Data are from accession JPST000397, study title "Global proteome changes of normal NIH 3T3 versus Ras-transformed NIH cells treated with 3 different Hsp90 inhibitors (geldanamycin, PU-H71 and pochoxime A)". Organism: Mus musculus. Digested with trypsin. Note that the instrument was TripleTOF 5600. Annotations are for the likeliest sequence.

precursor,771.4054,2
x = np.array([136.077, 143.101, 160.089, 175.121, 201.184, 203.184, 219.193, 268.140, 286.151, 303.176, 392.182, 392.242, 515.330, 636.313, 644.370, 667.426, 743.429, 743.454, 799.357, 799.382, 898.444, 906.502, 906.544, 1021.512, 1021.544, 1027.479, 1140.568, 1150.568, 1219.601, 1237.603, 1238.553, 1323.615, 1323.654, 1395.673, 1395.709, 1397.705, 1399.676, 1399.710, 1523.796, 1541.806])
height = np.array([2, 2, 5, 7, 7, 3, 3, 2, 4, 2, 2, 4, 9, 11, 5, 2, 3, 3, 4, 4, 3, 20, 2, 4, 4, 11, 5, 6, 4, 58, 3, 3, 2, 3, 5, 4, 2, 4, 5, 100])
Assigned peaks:
y1 175.12
y2 303.18
y4 515.33
y5 644.37
y6 743.43
y7 906.50
y9 1150.57
b1 392.24
b3 636.31
b4 799.38
b5 898.44
b6 1027.48
b7 1140.57
y2-NH3 286.15
precursor 1541.81
internal-YVE 392.18
Imm-Y 136.08
Top candidate: [+304.2054]-SEDYVELVQR (0.99)
Formula: C60[13C]7H108N17[15N]O23
Calculated mass: 1540.8040 Da
Organism: Mus musculus